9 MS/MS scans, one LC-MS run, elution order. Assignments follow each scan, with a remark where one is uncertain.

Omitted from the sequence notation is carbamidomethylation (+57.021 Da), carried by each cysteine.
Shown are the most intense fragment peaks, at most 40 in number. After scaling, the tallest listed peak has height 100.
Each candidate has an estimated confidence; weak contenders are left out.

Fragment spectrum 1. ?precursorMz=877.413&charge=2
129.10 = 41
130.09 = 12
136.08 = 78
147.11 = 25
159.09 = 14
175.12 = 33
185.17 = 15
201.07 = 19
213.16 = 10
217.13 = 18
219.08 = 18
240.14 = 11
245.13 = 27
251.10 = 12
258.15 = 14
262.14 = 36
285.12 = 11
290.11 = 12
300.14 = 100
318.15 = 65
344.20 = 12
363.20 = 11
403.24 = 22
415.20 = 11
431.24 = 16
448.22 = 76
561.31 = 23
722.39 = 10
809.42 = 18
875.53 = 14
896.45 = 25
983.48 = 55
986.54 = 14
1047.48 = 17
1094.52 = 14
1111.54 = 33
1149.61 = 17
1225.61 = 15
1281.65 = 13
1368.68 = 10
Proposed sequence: SAYSGLQSSSYLM(ox)STR
Confidence: tentative
Peak identities: 136.08 (Imm-Y) | 983.48 (y9-CH4SO) | 175.12 (y1) | 1111.54 (y10-CH4SO) | 896.45 (y8-CH4SO) | 809.42 (y7-CH4SO) | 1047.48 (y9) | 1281.65 (y12-CH4SO) | 363.20 (y3) | 1368.68 (y13-CH4SO) | 722.39 (y6-CH4SO)

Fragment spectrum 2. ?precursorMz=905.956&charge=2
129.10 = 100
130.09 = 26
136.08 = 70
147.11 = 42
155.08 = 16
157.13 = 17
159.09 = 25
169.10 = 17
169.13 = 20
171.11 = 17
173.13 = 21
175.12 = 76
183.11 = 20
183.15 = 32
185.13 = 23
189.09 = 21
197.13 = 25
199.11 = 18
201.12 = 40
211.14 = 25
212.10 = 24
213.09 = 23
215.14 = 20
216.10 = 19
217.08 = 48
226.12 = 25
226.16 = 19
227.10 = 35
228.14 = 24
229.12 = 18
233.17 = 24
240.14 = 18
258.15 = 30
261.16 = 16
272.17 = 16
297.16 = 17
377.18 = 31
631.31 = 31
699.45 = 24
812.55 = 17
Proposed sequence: SEADLFNIQQEFIEK
Confidence: tentative
Peak identities: 129.10 (y1-H2O) | 217.08 (b2) | 147.11 (y1) | 258.15 (y2-H2O) | 130.09 (y1-NH3) | 189.09 (a2)

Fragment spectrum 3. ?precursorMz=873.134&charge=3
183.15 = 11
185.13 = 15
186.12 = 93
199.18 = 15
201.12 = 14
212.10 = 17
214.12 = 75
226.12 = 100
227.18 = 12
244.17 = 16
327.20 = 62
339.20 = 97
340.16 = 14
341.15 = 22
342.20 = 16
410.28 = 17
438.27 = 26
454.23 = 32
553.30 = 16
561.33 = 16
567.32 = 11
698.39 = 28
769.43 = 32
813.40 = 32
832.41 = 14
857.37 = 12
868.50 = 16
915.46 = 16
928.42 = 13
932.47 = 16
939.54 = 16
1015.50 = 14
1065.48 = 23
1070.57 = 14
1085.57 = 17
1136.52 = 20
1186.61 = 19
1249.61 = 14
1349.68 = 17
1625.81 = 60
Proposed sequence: NVLLDPQLVPGGGASEMAVAHALTEK
Confidence: fairly confident
Mods: none
Bonds covered: 9 of 25
Peak identities: 226.12 (internal PQ) | 339.20 (internal PQL) | 186.12 (a2) | 214.12 (b2) | 327.20 (b3) | 1625.81 (y17) | 454.23 (internal LDPQ) | 813.40 (y17^2) | 769.43 (y7) | 698.39 (y6) | 438.27 (internal PQLV) | 341.15 (internal DPQ) | 212.10 (internal PGG) | 939.54 (y9) | 868.50 (y8) | 342.20 (internal LLD) | 561.33 (y5) | 199.18 (internal LL-CO) | 185.13 (internal AL) | 1070.57 (y10) | 340.16 (internal PGGGA) | 227.18 (internal LL)

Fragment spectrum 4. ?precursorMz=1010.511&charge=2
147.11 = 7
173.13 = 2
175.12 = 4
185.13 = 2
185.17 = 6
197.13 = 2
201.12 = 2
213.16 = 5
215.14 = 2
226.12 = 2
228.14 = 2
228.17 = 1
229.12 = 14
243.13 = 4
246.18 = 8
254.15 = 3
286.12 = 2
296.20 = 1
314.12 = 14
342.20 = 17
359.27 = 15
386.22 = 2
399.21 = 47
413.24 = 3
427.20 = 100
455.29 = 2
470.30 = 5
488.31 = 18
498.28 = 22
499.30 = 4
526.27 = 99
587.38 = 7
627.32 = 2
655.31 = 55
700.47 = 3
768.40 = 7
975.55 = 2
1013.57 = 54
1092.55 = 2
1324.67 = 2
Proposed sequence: GLTVQQWDALYMDLPNR
Confidence: fairly confident
Mods: none
Bonds covered: 4 of 16
Peak identities: 499.30 (y4) | 175.12 (y1) | 254.15 (b3-H2O) | 386.22 (y3) | 1092.55 (y9)

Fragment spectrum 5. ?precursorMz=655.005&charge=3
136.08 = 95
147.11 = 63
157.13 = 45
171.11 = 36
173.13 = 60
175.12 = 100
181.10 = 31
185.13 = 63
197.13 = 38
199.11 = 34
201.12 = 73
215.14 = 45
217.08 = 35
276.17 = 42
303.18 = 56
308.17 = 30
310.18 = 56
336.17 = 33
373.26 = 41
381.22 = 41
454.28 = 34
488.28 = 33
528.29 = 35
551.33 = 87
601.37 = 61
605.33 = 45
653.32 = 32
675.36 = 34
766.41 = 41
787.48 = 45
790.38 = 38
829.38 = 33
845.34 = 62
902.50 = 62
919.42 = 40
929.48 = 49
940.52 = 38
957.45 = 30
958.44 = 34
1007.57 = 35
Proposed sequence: FKSELPTQLEDFFAYK
Confidence: confident
Mods: none
Bonds covered: 9 of 15
Peak identities: 136.08 (Imm-Y) | 147.11 (y1) | 310.18 (y2) | 605.33 (b5) | 276.17 (b2) | 381.22 (y3) | 919.42 (y7) | 790.38 (y6) | 528.29 (y4) | 675.36 (y5)

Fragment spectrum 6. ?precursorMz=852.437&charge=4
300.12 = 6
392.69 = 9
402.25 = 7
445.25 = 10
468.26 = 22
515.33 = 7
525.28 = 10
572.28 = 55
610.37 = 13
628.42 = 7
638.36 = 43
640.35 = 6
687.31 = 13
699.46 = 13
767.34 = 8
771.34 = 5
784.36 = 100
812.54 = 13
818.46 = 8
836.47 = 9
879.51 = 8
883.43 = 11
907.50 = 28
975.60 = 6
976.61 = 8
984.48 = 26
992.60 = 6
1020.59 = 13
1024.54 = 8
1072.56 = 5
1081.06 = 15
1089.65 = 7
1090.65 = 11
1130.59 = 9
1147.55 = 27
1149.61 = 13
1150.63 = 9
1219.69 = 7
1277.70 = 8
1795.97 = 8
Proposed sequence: RVPDGLPTALEQLYLEHNNVYTVPDSYFR
Confidence: confident
Mods: none
Bonds covered: 15 of 28
Peak identities: 784.36 (y6) | 572.28 (y4) | 638.36 (b6) | 907.50 (b9) | 1147.55 (y9) | 984.48 (y8) | 468.26 (b4) | 1081.06 (b19^2) | 610.37 (a6) | 687.31 (y5) | 1020.59 (b10) | 883.43 (y7) | 445.25 (b9-H2O^2) | 525.28 (b5) | 392.69 (y6^2) | 836.47 (b8) | 1130.59 (b20^2) | 1795.97 (b16) | 1277.70 (b12) | 767.34 (y6-NH3) | 818.46 (b8-H2O) | 879.51 (a9) | 992.60 (a10) | 300.12 (internal PDS)

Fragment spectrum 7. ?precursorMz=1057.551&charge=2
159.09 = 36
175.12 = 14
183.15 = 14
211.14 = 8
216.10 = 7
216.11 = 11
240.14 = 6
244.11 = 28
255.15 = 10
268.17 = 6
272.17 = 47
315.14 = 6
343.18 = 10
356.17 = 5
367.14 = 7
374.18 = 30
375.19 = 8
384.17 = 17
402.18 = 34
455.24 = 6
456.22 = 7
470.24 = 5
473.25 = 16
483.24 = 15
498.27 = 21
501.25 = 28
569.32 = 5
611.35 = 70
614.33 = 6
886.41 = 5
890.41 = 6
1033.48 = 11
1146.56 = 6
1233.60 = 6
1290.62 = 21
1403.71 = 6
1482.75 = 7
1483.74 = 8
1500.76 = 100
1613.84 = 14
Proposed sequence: SAGWVIPIGSIFCDLPEPR
Confidence: confident
Mods: only the fixed ones
Bonds covered: 14 of 18
Peak identities: 1500.76 (y13) | 611.35 (y5) | 272.17 (y2) | 159.09 (Imm-W) | 402.18 (b4) | 374.18 (a4) | 501.25 (b5) | 244.11 (internal GW) | 1290.62 (y11) | 498.27 (y4) | 384.17 (b4-H2O) | 473.25 (a5) | 483.24 (b5-H2O) | 1613.84 (y14) | 183.15 (internal IP-CO) | 175.12 (y1) | 1033.48 (y8) | 216.11 (internal GW-CO) | 343.18 (internal GWV) | 255.15 (y2-NH3) | 1483.74 (y13-NH3) | 211.14 (internal IP) | 216.10 (b3) | 1482.75 (y13-H2O) | 1403.71 (y12) | 1233.60 (y10) | 1146.56 (y9) | 614.33 (b6) | 268.17 (internal PIG) | 886.41 (y7)

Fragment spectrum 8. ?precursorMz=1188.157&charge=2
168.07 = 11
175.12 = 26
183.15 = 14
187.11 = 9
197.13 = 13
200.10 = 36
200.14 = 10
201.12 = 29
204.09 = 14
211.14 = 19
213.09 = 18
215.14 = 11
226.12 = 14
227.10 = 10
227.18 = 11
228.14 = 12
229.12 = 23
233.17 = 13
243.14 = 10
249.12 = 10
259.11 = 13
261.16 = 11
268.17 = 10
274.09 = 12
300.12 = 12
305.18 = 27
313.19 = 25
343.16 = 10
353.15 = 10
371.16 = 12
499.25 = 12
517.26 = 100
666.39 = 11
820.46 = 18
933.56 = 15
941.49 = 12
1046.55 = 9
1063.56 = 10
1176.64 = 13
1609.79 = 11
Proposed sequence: DIVTNNGVIHLIDEVLIPDSAK
Confidence: tentative
Peak identities: 517.26 (y5) | 201.12 (a2) | 305.18 (y3) | 229.12 (b2) | 1176.64 (b11) | 371.16 (internal PDSA) | 300.12 (internal PDS) | 499.25 (y5-H2O) | 1063.56 (b10) | 200.14 (y2-H2O)

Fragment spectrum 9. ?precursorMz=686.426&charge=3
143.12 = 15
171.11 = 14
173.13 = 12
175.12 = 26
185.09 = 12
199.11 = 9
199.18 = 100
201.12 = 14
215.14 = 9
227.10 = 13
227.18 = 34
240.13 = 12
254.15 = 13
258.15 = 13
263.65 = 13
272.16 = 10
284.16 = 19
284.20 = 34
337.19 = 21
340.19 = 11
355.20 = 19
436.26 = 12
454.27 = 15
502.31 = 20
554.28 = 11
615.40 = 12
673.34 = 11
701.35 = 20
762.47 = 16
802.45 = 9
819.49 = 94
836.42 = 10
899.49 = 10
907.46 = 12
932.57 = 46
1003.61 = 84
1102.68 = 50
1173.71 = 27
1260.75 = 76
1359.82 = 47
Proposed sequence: LIGLTTVVSAVALGFLAQKR
Confidence: confident
Mods: none
Bonds covered: 13 of 19
Peak identities: 199.18 (a2) | 819.49 (y7) | 1003.61 (y9) | 1260.75 (y12) | 1102.68 (y10) | 1359.82 (y13) | 932.57 (y8) | 284.20 (b3) | 227.18 (b2) | 1173.71 (y11) | 175.12 (y1) | 502.31 (y4) | 762.47 (y6) | 143.12 (internal IG-CO) | 171.11 (internal IG) | 201.12 (internal TV) | 254.15 (internal GLT-H2O) | 258.15 (internal VSA) | 240.13 (internal VSA-H2O) | 615.40 (y5) | 173.13 (internal TV-CO) | 272.16 (internal GLT) | 802.45 (y7-NH3) | 215.14 (internal LT)

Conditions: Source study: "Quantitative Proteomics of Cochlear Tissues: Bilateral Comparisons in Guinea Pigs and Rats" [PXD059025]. Organisms in this study: Rattus norvegicus and Cavia porcellus. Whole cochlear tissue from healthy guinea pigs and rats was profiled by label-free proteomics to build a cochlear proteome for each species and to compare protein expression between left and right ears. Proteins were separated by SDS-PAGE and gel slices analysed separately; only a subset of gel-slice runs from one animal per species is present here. The sample: run type: fraction series; material: cochlea (whole tissue); health: healthy; extract: SDS-PAGE in-gel trypsin digest; fraction: gel slice 4. The digestion used trypsin. Fragment spectra were generated by HCD and measured on Q Exactive.